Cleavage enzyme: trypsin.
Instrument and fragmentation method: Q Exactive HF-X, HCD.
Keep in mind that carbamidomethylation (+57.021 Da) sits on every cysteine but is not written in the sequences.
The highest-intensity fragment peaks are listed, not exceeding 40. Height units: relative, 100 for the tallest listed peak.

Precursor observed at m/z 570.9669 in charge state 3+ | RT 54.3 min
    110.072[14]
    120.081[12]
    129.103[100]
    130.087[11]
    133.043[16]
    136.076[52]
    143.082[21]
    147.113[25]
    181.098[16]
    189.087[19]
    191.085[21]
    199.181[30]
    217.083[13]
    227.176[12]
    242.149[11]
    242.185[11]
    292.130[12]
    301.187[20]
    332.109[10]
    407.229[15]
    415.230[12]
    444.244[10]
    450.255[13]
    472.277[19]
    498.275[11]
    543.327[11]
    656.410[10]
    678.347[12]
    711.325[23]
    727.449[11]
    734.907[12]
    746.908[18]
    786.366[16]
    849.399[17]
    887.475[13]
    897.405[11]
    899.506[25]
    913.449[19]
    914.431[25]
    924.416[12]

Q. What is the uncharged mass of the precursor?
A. First m/z − 1.00728, then × 3: 1709.879 Da.

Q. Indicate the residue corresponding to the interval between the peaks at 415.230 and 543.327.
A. Subtraction gives 128.097, which matches the residue mass of lysine (K) (128.095).

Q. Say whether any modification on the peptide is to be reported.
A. No, there is none to report.

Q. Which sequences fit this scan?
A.
1. SMGGHGALICALKNPGK (99%)

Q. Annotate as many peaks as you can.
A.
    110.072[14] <H immonium>
    120.081[12] <unknown>
    129.103[100] <y(1)-H2O+>
    130.087[11] <y(1)-NH3+>
    133.043[16] <C(cam) immonium>
    136.076[52] <unknown>
    143.082[21] <unknown>
    147.113[25] <y(1)+>
    181.098[16] <unknown>
    189.087[19] <unknown>
    191.085[21] <a(2)+>
    199.181[30] <unknown>
    217.083[13] <unknown>
    227.176[12] <unknown>
    242.149[11] <int. GAL>
    242.185[11] <unknown>
    292.130[12] <unknown>
    301.187[20] <y(3)+>
    332.109[10] <unknown>
    407.229[15] <unknown>
    415.230[12] <y(4)+>
    444.244[10] <y(8)++>
    450.255[13] <unknown>
    472.277[19] <unknown>
    498.275[11] <y(15)+++>
    543.327[11] <y(5)+>
    656.410[10] <y(6)+>
    678.347[12] <unknown>
    711.325[23] <b(8)+>
    727.449[11] <y(7)+>
    734.907[12] <unknown>
    746.908[18] <y(15)++>
    786.366[16] <unknown>
    849.399[17] <unknown>
    887.475[13] <y(8)+>
    897.405[11] <unknown>
    899.506[25] <unknown>
    913.449[19] <unknown>
    914.431[25] <unknown>
    924.416[12] <unknown>